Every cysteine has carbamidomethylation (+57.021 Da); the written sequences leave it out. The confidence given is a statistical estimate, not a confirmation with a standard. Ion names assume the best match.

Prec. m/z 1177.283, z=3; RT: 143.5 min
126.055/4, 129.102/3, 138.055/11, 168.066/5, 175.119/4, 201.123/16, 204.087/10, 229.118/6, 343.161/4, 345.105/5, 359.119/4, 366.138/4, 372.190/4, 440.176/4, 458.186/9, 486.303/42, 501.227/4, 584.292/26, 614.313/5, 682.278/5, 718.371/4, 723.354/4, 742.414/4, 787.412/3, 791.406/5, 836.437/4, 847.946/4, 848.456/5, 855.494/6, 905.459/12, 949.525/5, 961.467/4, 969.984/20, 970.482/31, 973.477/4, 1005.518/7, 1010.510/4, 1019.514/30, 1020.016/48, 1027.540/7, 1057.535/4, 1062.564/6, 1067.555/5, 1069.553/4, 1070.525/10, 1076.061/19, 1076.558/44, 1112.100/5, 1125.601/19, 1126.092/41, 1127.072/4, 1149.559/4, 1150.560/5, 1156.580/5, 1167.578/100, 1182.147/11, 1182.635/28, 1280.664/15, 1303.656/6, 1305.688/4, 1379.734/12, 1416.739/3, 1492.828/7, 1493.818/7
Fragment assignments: y1 175.119, int(DL-CO) 201.123, int(DL) 229.118, y4 486.303, y10++ 584.292, b6 723.354, y6 787.412, b14++ 791.406, b7 836.437, b15++ 847.946, b16++ 905.459, b8 949.525, b17-NH3++ 961.467, b17++ 969.984, b17++ isotope 970.482, y8 973.477, b18-H2O++ 1010.510, b18++ 1019.514, b18++ isotope 1020.016, b19-NH3++ 1067.555, y9 1070.525, b19++ 1076.061, b19++ isotope 1076.558, b20++ 1125.601, y10-H2O 1149.559, y10-NH3 1150.560, y10 1167.578, b21++ 1182.147, y11 1280.664, b12 1305.688, y12 1379.734, b13-H2O 1416.739, y13 1492.828
Peptide matches: {"AKDRHDLIAGIDEFLDEVIVLPPGEWDPTIR": "99%"}
Modified residues: none
Share of listed intensity explained: 70%
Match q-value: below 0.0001
Protein match: Electrogenic sodium bicarbonate cotransporter 1 (Slc4a4, O88343)
Residues: 360-390

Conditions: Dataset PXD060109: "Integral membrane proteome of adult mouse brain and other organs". Organism: Mus musculus. Experimental condition: genotype: wild type; material: kidney; extract: integral membrane fraction (carbonate-extracted); time: adult. The proteins had been digested by trypsin.